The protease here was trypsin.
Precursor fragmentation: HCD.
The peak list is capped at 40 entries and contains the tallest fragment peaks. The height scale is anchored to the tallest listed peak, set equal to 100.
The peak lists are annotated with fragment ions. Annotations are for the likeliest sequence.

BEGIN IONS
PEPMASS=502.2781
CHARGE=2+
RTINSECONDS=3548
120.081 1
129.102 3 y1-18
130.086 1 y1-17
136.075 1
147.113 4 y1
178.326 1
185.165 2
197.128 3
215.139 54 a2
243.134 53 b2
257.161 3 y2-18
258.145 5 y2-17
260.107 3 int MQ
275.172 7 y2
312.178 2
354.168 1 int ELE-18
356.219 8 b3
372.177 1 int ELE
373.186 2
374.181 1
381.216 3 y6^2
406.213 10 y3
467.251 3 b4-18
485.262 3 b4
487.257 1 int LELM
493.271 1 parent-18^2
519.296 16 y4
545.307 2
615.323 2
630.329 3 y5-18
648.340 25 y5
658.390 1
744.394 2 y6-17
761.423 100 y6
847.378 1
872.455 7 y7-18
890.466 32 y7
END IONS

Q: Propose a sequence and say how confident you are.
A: LELELMQK, probability 0.99

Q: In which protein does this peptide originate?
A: Tropomyosin (AAT19DRAFT_8733, A0A2T0AI24, Rhodotorula toruloides), residues 32 to 39 (other genes whose proteins hold it: 2).

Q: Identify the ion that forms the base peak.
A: m/z 761.423 is identified as y6, representing the last 6 residues (LELMQK), charge 1+.

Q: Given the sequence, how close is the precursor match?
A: Calculation gives m/z 502.2783, hence an error of -0.3 ppm.